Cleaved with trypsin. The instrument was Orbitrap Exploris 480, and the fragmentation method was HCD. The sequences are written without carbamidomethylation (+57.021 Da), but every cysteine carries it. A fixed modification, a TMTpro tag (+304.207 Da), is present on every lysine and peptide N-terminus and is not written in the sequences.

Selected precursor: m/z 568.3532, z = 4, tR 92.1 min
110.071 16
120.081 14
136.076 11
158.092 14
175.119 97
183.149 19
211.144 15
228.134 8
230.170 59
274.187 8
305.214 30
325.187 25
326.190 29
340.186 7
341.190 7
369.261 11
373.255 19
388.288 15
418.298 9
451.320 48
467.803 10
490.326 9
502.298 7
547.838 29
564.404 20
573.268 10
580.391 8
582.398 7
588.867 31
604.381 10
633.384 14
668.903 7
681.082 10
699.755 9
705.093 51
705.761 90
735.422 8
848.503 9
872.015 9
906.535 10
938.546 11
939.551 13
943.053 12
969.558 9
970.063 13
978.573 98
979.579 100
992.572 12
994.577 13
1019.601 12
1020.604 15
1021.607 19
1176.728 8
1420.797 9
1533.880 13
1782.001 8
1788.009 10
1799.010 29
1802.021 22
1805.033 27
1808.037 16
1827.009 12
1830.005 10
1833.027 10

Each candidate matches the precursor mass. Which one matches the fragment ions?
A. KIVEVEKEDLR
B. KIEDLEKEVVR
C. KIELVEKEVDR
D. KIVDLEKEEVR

KIEDLEKEVVR, option B.

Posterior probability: 0.99
Explained peaks:
mz,ion
175.119,y1
588.867,y7++
305.214,intact tag
547.838,b4++
373.255,y3
158.092,y1-NH3
633.384,b8+++
1533.880,y10
369.261,b1++
467.803,y5++
604.381,b5++
1420.797,y9
490.326,b3++
1176.728,y7
274.187,y2
668.903,b6++
502.298,y4